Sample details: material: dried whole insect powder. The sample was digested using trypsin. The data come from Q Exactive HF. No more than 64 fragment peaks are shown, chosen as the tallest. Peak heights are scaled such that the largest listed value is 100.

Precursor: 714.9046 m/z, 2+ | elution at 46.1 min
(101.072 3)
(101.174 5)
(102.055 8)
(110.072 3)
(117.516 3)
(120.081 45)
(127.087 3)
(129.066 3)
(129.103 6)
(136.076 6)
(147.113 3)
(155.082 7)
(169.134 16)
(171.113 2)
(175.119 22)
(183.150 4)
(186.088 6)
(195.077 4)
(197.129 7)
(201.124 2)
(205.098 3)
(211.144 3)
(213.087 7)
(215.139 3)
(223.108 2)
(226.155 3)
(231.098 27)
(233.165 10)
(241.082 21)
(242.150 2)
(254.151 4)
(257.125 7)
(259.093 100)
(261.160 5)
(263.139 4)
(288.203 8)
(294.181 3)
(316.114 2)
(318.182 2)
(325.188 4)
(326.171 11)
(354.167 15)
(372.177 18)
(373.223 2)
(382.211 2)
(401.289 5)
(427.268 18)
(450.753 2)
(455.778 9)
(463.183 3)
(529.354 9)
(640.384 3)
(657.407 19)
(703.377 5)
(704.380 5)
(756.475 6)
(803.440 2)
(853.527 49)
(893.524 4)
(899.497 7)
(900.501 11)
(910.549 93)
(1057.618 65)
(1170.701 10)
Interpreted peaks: 175.119 (y1 +R), 288.203 (y2 +I), 401.289 (y3 +L), 657.407 (y5 +QQ), 756.475 (y6 +V), 853.527 (y7 +P), 427.268 (y7²⁺), 910.549 (y8 +G), 455.778 (y8²⁺), 1057.618 (y9 +F), 1170.701 (y10 +I), 259.093 (b2 +EE), 372.177 (b3 +I), 640.384 (y5-NH3), 893.524 (y8-NH3), 241.082 (b2-H2O), 354.167 (b3-H2O), 102.055 (a1), 231.098 (a2), 127.087 (internal GP-CO), 155.082 (internal GP), 169.134 (internal PV-CO), 197.129 (internal PV), 205.098 (internal FG), 233.165 (internal IF-CO), 242.150 (internal QL), 254.151 (internal GPV), 257.125 (internal QQ), 261.160 (internal IF), 318.182 (internal IFG), 325.188 (internal PVQ), 382.211 (internal GPVQ), 101.072 (imm. Q), 120.081 (imm. F)
Suggested sequence: EEIFGPVQQLIR (98%)
Mods: none
Elemental formula: C65H105N17O19
Backbone bonds with an ion: 9 of 11
Measured neutral mass: 1427.795 Da
Order not shown by the fragments: none